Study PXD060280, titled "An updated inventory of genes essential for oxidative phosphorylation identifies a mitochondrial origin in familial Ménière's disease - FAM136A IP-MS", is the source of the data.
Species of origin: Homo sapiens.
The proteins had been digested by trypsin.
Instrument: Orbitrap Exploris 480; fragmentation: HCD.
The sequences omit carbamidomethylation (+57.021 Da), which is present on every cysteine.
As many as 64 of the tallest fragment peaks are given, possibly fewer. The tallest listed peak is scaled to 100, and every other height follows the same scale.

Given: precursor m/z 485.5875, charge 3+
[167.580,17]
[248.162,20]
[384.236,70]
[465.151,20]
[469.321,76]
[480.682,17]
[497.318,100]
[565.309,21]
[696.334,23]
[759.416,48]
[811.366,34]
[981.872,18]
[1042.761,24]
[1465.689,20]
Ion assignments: 248.162 y2+, 565.309 y5+, 696.334 y6+, 811.366 y7+, 384.236 b3+, 497.318 b4+, 759.416 b6+, 465.151 int(DMM[Oxidation]A)
Putative IDs:
* RLNIFDMM[Oxidation]AVTK (0.80)
* RLNIFDM[Oxidation]MAVTK (0.15)
Same sequence; the site is what is uncertain.
Protein: Small ribosomal subunit protein mS31 (MRPS31, Q92665) | Residues: 255-266 | Taxon: Homo sapiens